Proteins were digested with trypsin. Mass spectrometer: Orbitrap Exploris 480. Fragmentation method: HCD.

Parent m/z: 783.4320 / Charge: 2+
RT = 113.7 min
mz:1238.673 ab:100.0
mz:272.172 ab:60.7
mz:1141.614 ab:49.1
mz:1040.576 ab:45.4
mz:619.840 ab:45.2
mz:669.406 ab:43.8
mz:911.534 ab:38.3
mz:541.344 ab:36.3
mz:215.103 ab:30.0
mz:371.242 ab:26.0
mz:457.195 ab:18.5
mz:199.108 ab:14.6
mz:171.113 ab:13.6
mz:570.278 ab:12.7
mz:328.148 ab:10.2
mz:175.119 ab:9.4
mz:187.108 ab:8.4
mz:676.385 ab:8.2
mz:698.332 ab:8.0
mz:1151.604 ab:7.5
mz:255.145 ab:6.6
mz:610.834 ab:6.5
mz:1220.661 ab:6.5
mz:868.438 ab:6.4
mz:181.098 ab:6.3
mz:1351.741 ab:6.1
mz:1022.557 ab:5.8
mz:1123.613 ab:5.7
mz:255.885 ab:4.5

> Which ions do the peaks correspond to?
175.119 is y1+ +R; 272.172 is y2+ +P; 371.242 is y3+ +V; 541.344 is y5+ +GL; 669.406 is y6+ +Q; 911.534 is y8+ +EL; 1040.576 is y9+ +E; 1141.614 is y10+ +T; 1238.673 is y11+ +P; 619.840 is y11++; 676.385 is y12++ +L; 215.103 is b2+ +VD; 255.145 is y2-NH3+; 1022.557 is y9-H2O+; 1123.613 is y10-H2O+; 1220.661 is y11-H2O+; 610.834 is y11-H2O++; 187.108 is a2+; 171.113 is int(GL); 181.098 is int(PT-H2O); 199.108 is int(PT); 328.148 is int(PTE); 457.195 is int(PTEE); 570.278 is int(PTEEL); 698.332 is int(PTEELQ)

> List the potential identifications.
VDLPTEELQGLVPR - 0.99

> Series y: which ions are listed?
y1, y2, y3, y5, y6, y8, y9, y10, y11 and y12.

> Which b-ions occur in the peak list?
b2.

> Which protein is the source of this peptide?
Coagulation factor XIII A chain (F13a1, Q8BH61), residues 25 to 38.